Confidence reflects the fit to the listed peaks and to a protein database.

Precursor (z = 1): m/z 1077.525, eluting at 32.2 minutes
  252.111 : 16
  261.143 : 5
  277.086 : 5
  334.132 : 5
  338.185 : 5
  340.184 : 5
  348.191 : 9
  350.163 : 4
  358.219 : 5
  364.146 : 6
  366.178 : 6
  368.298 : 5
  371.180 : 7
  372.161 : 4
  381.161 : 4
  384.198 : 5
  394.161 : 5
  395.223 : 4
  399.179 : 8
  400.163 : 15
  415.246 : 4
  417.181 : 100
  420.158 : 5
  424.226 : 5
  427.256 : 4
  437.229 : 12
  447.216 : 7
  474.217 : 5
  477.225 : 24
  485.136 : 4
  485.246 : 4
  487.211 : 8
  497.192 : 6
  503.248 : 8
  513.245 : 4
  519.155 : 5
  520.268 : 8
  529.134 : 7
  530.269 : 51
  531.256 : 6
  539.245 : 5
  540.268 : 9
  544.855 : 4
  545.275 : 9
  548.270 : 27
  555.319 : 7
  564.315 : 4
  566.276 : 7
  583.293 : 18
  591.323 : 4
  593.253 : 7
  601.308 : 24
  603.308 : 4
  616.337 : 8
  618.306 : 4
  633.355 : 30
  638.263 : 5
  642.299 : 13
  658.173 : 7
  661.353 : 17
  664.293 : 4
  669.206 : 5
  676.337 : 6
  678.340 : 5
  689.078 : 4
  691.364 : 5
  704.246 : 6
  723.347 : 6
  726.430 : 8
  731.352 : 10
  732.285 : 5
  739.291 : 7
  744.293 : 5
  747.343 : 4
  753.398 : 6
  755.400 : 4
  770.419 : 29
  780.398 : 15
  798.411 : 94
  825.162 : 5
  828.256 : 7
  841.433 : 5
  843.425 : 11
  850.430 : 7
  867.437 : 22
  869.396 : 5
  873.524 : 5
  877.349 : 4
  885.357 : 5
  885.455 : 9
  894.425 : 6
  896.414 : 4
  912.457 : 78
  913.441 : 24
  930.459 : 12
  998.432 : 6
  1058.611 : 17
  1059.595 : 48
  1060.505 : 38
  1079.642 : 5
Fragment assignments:
252.111  internal HN
348.191  b3
399.179  y3-H2O
417.181  y3
427.256  internal LEAI
477.225  internal YLEA
513.245  y4-NH3
520.268  a5
530.269  y4
548.270  b5
601.308  y5
633.355  a6
661.353  b6
770.419  a7
780.398  b7-H2O
798.411  b7
843.425  y7
912.457  b8
1060.505  precursor-NH3
Best candidate: AYLEAIHNF [very high]
Theoretical neutral mass: 1076.5291 Da | Intensity explained: 50% | Cleavages seen: 7 of 8 | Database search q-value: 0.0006 | From protein: AP-2 complex subunit sigma (AP2S1, P53680)

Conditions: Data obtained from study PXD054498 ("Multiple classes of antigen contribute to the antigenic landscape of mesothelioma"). The sample derives from Homo sapiens. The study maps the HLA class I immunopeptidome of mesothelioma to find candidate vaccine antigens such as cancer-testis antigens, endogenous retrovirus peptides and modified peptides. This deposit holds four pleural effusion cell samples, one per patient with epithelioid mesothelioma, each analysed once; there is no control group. Sample conditions: material: pleural effusion cells; clinical group: epithelioid malignant pleural mesothelioma; extract: HLA class I peptides (W6/32 immunoprecipitation). Peptides analyzed as is, no protease digest. Instrument | Bruker Daltonics timsTOF series.